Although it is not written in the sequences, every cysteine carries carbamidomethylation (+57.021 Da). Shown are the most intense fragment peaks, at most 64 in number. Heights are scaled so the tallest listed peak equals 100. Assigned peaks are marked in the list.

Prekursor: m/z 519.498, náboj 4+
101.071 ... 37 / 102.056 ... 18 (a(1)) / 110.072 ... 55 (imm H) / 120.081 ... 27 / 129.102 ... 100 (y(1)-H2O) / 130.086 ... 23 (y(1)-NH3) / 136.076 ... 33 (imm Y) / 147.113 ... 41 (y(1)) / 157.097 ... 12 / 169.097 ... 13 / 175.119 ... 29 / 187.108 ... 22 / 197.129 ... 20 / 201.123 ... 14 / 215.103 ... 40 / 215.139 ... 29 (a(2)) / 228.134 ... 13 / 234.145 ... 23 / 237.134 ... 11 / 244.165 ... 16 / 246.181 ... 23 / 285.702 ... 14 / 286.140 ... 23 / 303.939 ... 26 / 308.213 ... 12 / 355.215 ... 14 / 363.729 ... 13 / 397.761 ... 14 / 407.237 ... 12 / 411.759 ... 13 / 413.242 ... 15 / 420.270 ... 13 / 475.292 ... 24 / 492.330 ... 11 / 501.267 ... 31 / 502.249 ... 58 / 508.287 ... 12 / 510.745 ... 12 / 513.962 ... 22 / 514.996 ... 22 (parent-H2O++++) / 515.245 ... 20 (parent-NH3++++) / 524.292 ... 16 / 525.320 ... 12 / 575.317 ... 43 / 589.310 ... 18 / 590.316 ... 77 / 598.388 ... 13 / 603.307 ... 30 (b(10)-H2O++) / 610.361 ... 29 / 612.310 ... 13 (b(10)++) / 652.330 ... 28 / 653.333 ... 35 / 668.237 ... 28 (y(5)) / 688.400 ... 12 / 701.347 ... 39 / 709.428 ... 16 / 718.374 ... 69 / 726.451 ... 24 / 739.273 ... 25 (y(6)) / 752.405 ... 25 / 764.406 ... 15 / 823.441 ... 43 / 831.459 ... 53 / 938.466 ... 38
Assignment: ELNKYSTHLHLADDCMK [0.90]
Intensity explained: 26% | Bonds covered: 4 of 16 | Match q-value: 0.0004 | Protein match: Syntaxin-binding protein 2 (Stxbp2, Q64324) | Position in protein: 339-355 | Organism: Mus musculus
Likely co-fragmented peptide: KKLEVQLQDLQSK, charge 3, m/z 519.64; its peaks: 234.145 is y(2) | 590.316 is y(5) | 718.374 is y(6) | 726.451 is b(6) | 831.459 is y(7)

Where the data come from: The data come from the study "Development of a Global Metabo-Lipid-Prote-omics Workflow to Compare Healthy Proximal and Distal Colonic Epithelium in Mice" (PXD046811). Source species: Mus musculus. Protein cleavage by trypsin. Tandem mass spectra were obtained on Q Exactive HF-X by means of HCD fragmentation.